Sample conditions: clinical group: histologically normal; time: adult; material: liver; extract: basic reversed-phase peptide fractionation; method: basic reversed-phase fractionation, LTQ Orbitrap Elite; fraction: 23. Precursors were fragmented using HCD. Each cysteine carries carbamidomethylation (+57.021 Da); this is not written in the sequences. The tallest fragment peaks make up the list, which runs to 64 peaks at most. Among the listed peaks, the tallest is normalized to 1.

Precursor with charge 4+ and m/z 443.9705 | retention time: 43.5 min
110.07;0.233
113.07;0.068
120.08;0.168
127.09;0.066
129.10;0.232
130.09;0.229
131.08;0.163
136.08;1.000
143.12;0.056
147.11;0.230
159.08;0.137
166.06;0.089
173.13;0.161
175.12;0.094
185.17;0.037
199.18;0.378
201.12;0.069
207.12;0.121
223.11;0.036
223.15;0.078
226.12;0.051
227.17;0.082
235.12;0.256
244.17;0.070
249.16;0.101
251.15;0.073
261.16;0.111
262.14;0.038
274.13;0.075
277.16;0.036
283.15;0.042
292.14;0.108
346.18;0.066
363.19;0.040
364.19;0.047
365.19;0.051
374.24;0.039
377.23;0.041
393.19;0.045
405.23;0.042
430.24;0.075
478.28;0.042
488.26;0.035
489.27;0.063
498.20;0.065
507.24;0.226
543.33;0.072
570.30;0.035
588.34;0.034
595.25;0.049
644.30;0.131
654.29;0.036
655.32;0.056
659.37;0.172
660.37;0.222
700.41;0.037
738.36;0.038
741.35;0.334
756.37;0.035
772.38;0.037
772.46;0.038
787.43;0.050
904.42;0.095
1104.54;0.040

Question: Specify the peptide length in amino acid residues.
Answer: The peptide has 16 residues.

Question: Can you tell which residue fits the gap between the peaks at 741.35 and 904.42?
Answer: gap=163.07; residue=tyrosine (Y); residue mass=163.06

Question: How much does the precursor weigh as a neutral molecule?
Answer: 1771.853 Da, obtained as 4 × (m/z − 1.00728).

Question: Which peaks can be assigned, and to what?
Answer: y1 +K (147.11), y2 +D (262.14), y3 +T (363.19), y5 +GS (507.24), y6 +H (644.30), y7 +P (741.35), y8 +Y (904.42), y10 +SI (1104.54), b2 +TG (159.08), b4 +PH (393.19), b7 +LYS (756.37), y1-H2O (129.10), y1-NH3 (130.09), b5-H2O (488.26), b7-H2O (738.36), a2 (131.08), a4 (365.19), int SI-CO (173.13), int SI (201.12), int PH-CO (207.12), int HL-CO (223.15), int PH (235.12), int LY-CO (249.16), int HL (251.15), int LY (277.16), int GPH (292.14), int LYS-H2O (346.18), int LYS (364.19), int GPHL (405.23), int PHGSTD (595.25), imm H (110.07), imm Y (136.08)

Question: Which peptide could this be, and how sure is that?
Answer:
1. TGPHLYSIYPHGSTDK: secure

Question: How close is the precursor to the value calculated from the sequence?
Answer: 0.0 ppm, based on a calculated m/z of 443.9705.

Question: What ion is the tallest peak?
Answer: The peak at m/z 136.08 belongs to imm Y, i.e. the immonium ion of tyrosine.

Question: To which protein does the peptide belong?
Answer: Proteasome subunit beta type-7 (PSMB7, Q99436), residues 149 to 164.

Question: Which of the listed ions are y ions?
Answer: y1, y2, y3, y5, y6, y7, y8 and y10.